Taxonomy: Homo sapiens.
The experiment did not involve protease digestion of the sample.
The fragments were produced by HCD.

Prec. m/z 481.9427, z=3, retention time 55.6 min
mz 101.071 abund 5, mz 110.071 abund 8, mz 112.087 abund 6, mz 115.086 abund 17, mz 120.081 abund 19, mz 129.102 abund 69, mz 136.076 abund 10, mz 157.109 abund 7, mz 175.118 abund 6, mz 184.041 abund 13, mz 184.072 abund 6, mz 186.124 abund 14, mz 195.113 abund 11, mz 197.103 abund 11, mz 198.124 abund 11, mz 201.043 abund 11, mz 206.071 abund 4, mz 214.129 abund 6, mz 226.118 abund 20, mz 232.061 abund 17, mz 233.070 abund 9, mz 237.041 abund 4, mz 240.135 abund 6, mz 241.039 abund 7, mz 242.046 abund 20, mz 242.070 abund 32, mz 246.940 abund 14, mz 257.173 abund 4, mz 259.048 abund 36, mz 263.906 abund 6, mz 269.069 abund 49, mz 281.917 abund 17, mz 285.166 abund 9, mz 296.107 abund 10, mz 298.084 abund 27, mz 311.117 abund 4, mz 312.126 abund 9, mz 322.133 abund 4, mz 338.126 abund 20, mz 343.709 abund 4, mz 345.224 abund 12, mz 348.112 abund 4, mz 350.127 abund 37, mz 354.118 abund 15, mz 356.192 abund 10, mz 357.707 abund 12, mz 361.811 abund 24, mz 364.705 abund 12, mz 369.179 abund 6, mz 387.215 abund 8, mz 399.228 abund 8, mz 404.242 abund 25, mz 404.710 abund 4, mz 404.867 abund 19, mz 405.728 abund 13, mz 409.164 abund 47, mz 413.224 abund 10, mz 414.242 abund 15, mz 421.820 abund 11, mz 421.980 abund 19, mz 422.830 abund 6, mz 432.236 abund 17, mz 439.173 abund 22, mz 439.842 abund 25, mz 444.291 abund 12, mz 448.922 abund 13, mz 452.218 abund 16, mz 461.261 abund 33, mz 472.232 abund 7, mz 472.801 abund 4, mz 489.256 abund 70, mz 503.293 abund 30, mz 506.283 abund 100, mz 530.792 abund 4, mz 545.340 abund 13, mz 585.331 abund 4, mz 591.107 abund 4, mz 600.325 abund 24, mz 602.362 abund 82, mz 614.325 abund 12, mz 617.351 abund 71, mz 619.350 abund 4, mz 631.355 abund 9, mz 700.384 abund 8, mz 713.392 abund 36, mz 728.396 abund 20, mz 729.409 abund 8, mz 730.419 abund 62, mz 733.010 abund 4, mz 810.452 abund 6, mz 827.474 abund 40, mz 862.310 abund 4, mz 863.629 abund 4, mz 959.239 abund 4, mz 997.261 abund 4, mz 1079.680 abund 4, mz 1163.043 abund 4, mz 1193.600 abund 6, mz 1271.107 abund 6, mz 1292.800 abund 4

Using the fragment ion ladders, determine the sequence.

Precursor: m/z 481.9427; charge: 3+; neutral mass: 1442.806 Da.

Take water plus a proton (19.018) as the start and read the y series from the C-terminus:
y? 345.224: +326.206 = a gap, not read here
y? 444.291: +99.067 = V
y? 545.340: +101.049 = T
y? 602.362: +57.022 = G
y? 730.419: +128.057 = Q
y? 827.474: +97.055 = P
Final y -> MH+: 616.34 = a gap, not read here

The b ladder begins at 1.007 (a proton) and is read from the N-terminus:
b2 214.129: +213.122 = tentatively G + R, or N + V, order unknown
b3 285.166: +71.037 = A
b4 432.236: +147.070 = F
b5 489.256: +57.020 = G
b6 617.351: +128.095 = K

Partial sequence: <gap 213.122>AFGKPQGTV<gap 326.206>.

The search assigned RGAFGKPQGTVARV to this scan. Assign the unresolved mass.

213.122 Da is RG, whose residues add up to 213.123.
326.206 Da is ARV, whose residues add up to 326.207.
Total: 1442.811 Da calculated, 1442.806 Da from the precursor.

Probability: 0.99
Peak annotations: [(101.071, "Q immonium"), (112.087, "R-NH3 immonium"), (120.081, "F immonium"), (197.103, "b2-NH3"), (214.129, "b2"), (257.173, "a3"), (285.166, "b3"), (345.224, "y3"), (357.707, "b7++"), (404.242, "a4"), (405.728, "y8-NH3++"), (413.224, "b8-NH3++"), (414.242, "y8++"), (432.236, "b4"), (444.291, "y4"), (461.261, "a5"), (472.232, "b5-NH3"), (489.256, "b5"), (545.340, "y5"), (585.331, "y6-NH3"), (600.325, "b6-NH3"), (602.362, "y6"), (617.351, "b6"), (713.392, "y7-NH3"), (730.419, "y7"), (810.452, "y8-NH3"), (827.474, "y8")]